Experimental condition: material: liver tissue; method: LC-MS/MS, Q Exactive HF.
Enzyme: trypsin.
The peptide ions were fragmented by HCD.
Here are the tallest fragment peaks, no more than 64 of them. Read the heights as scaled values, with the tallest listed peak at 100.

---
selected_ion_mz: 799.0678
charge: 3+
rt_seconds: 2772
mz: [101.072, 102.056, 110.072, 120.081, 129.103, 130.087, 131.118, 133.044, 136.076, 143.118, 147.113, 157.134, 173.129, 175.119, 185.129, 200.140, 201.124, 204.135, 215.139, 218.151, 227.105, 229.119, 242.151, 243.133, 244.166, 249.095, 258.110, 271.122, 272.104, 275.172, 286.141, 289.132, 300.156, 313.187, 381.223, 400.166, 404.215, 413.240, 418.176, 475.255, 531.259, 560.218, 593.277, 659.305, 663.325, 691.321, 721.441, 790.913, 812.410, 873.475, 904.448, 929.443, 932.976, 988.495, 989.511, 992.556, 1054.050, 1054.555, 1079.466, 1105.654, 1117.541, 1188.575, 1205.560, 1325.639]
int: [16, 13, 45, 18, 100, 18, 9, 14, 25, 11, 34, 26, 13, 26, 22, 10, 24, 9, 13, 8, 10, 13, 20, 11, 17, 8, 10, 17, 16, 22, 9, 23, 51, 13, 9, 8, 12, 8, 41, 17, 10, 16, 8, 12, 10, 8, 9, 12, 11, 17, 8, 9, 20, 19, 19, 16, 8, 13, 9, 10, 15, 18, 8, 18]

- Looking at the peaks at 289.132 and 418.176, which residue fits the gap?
  The two peaks differ by 129.044; this matches glutamate (E), residue mass 129.043.

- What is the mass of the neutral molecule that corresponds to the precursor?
  Multiplying (m/z − 1.00728) by 3 gives a neutral mass of 2394.182 Da.

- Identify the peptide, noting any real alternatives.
  C[+57.0215]KEIGAIAQVHAEN[+0.9840]GDLIAEGAK
Certainty: secure, 99%

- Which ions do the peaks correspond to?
  101.072,immonium Q
102.056,immonium E
110.072,immonium H
129.103,y1-H2O
130.087,y1-NH3
133.044,a1
147.113,y1
157.134,int(AI-CO)
185.129,int(AI)
200.140,y2-H2O
201.124,y2-NH3
215.139,int(EI-CO)
218.151,y2
229.119,int(DL)
242.151,int(IGA)
243.133,int(EI)
258.110,int(AEG)
271.122,b2-H2O
272.104,b2-NH3
275.172,y3
286.141,int(GDL)
289.132,b2
300.156,int(EIG)
313.187,int(IAQ)
400.166,b3-H2O
404.215,y4
413.240,int(DLIA)
418.176,b3
475.255,y5
531.259,b4
659.305,b6
663.325,y13^2+
812.410,y16^2+
873.475,y9
904.448,b17^2+
932.976,y19^2+
988.495,y10
989.511,y20^2+
1054.050,y21^2+
1054.555,y21^2+ M+1
1117.541,y11
1188.575,y12
1325.639,y13

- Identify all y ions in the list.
  y1, y2, y3, y4, y5, y9, y10, y11, y12, y13, y16, y19, y20 and y21.

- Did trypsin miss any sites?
  Cleavage did not occur after K2; the total is 1.